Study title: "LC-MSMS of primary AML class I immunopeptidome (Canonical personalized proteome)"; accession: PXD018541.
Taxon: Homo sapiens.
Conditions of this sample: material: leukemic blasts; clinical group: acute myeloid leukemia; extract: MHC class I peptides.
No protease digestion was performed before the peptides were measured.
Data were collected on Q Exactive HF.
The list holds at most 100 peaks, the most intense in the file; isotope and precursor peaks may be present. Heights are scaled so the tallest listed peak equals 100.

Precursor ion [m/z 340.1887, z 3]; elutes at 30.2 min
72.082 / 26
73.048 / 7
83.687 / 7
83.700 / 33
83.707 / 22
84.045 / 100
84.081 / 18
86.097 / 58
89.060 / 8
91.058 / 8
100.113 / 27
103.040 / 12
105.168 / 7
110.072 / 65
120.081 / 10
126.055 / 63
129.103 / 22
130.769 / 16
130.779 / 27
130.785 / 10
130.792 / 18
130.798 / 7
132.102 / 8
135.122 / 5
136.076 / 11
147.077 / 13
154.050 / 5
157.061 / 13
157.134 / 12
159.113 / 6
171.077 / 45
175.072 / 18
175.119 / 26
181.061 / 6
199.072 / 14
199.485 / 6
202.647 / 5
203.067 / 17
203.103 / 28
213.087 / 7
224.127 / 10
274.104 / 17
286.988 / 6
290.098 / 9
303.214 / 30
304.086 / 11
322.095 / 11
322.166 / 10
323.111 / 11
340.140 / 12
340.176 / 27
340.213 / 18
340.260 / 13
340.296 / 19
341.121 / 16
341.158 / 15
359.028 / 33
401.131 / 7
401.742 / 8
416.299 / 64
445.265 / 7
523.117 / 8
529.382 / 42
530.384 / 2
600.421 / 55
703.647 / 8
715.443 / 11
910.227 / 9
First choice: ESSDALLKR
P(correct): 99%
Other contenders: none found
Chemical formula: C42H75N13O16
Mass error: -1.2 ppm
Explained intensity: 35%
Bond coverage: 7 of 8
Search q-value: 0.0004
Protein's organism: Homo sapiens
Neutral mass: 1017.544 Da
Stretches of unproven order: E1-S2
Peak labels: 175.119 is y1, 303.214 is y2, 416.299 is y3, 529.382 is y4, 600.421 is y5, 715.443 is y6, 401.742 is y7++, 199.072 is b2-H2O, 401.131 is b4-H2O, 274.104 is internal-SDA, 290.098 is internal-SSD, 84.045 is imm. E-H2O, 84.081 is imm. K-NH3, 86.097 is imm. L/I, 530.384 is y4 M+1